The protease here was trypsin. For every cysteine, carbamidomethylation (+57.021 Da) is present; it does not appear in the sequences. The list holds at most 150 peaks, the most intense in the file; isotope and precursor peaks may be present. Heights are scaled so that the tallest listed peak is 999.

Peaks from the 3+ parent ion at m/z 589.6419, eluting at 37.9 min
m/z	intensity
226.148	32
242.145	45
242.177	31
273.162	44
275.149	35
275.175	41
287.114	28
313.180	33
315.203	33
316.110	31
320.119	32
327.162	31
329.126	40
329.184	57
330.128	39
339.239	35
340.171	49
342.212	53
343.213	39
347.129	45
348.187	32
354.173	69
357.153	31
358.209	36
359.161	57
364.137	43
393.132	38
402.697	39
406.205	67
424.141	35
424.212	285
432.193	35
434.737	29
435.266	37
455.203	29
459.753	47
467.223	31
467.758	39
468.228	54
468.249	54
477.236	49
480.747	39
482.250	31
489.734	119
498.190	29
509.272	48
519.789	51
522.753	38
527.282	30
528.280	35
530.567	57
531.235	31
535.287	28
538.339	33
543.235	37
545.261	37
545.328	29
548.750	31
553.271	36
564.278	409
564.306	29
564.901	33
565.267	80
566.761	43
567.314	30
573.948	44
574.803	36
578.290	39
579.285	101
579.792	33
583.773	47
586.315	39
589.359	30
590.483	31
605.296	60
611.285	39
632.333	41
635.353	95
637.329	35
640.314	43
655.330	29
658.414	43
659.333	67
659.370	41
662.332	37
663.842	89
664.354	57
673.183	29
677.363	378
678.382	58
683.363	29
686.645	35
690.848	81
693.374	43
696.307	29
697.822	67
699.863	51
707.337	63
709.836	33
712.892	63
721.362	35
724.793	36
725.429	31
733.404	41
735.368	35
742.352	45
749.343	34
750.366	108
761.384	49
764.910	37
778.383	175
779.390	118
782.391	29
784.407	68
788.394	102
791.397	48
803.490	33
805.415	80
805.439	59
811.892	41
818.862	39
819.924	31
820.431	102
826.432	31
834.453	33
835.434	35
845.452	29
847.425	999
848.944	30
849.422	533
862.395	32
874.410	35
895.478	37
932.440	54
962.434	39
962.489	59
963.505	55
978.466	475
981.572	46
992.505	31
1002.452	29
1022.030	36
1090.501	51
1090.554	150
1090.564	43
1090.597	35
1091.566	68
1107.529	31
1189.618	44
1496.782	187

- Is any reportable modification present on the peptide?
  No, there is none to report.

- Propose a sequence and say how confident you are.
  AGAAVAHEAALQISAMGAK
Assignment confidence: firm, 99%

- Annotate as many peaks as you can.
  - y3+, 275.175
- y4+, 406.205
- y6+, 564.278
- y7+, 677.363
- y8+, 805.415
- y9++, 459.753
- y12+, 1189.618
- y13++, 663.842
- y15+, 1496.782
- y16++, 784.407
- y17++, 819.924
- b8+, 707.337
- b8++, 354.173
- b9+, 778.383
- b10+, 849.422
- b11+, 962.489
- b12+, 1090.564
- y8-NH3+, 788.394
- y12-H2O++, 586.315
- y13-NH3++, 655.330
- y14-NH3++, 690.848
- b14-NH3++, 637.329
- b9+ isotope, 779.390

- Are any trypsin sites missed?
  Missed sites: 0.